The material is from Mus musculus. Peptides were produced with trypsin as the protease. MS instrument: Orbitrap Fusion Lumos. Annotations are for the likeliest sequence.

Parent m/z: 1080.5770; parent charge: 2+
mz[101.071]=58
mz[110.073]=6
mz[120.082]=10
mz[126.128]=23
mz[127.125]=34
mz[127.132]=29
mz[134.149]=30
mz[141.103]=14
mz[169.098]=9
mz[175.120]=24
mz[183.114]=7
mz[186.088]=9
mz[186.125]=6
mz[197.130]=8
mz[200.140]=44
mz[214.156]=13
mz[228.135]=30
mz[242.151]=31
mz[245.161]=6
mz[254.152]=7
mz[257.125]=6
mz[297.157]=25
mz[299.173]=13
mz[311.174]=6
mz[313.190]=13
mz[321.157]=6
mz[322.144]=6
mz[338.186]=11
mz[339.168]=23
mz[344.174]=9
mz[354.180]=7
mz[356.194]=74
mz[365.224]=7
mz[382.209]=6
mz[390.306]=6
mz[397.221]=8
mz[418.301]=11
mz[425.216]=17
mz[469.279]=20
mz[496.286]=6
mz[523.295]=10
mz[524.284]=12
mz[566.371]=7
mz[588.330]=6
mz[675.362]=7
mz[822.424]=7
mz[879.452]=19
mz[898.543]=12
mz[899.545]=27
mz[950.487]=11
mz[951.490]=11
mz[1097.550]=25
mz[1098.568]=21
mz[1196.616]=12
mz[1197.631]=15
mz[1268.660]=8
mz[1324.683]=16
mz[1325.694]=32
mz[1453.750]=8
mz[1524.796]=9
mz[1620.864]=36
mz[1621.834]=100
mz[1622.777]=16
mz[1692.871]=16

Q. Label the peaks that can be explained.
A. 175.12 -> y1 +R, 588.33 -> y5, 675.36 -> y6 +S, 822.42 -> y7 +F, 879.45 -> y8 +G, 950.49 -> y9 +A, 1097.55 -> y10 +F, 1196.62 -> y11 +V, 1324.68 -> y13 +GA, 228.14 -> b2 +NL, 356.19 -> b3 +Q, 469.28 -> b4 +L, 344.17 -> y2-NH3, 338.19 -> b3-H2O, 339.17 -> b3-NH3, 523.30 -> b5-NH3, 200.14 -> a2, 257.13 -> int. AQG, 297.16 -> int. PAQ, 313.19 -> int. QLA, 354.18 -> int. PAQG, 425.22 -> int. PAQGA, 524.28 -> int. PAQGAV, 101.07 -> imm(Q), 120.08 -> imm(F), 951.49 -> y9 iso1

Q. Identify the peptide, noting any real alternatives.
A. NLQLAPAQGAVFAGFSGGIWR
Assignment confidence: secure, 99%